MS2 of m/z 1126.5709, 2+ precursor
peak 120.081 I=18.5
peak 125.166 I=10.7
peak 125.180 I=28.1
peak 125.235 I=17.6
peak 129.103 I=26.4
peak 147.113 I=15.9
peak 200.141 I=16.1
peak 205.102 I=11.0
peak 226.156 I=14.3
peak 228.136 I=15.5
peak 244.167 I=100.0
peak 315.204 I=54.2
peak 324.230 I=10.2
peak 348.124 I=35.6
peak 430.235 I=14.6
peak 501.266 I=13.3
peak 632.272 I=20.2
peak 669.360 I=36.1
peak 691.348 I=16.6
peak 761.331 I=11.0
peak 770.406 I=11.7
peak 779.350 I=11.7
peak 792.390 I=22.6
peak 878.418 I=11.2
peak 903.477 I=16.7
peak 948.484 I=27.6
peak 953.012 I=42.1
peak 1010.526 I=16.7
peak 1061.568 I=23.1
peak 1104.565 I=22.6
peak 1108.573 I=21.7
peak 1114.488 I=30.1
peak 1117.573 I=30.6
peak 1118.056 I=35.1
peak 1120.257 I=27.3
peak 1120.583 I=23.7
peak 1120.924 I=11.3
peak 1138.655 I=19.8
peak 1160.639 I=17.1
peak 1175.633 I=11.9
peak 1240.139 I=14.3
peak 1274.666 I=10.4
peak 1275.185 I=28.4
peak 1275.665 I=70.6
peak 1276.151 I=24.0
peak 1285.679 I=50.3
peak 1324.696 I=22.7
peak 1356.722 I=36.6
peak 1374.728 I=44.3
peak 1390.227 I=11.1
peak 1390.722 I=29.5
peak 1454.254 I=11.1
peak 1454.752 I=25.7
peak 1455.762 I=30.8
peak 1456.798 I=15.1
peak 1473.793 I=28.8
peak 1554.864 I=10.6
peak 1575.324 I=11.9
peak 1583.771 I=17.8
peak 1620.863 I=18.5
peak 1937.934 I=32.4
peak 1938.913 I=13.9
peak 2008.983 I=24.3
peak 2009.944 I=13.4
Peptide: TMDVNAFVVDVLGVTPAADAPK and a sodium ion in place of a proton (+21.982 Da), position not fixed by the fragments
Match confidence: 90%
Protein: Glycolate oxidase iron-sulfur subunit (DVU_3028, Q726S8)
Taxon: Nitratidesulfovibrio vulgaris
Fragment assignments:
244.167 → y(2)+
1275.665 → y(13)+
315.204 → y(3)+
1374.728 → y(14)+
953.012 → y(19)++
1356.722 → y(14)-H2O+
669.360 → y(7)+
348.124 → b(3)+
1118.056 → precursor-NH3++
1937.934 → b(19)+
1117.573 → precursor-H2O++
1114.488 → b(10)+
1473.793 → y(15)+
129.103 → y(1)-H2O+
2008.983 → b(20)+
632.272 → b(6)+
1138.655 → y(12)+
1620.863 → y(16)+
120.081 → F immonium
1583.771 → b(15)+
1010.526 → y(20)++
903.477 → y(18)++
147.113 → y(1)+
430.235 → y(4)+
226.156 → y(2)-H2O+
501.266 → y(5)+
770.406 → y(8)+
779.350 → b(7)+
878.418 → b(8)+
205.102 → a(2)+
761.331 → b(7)-H2O+

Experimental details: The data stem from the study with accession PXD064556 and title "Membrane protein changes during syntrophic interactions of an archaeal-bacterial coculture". Organisms in this study: Nitratidesulfovibrio vulgaris str. Hildenborough and Methanococcus maripaludis S2. The sample: material: whole cells; medium: CCMA medium, anaerobic, 37 °C; time: stationary phase. Digest: trypsin. Mass spectrometer Orbitrap Exploris 480, fragmentation HCD.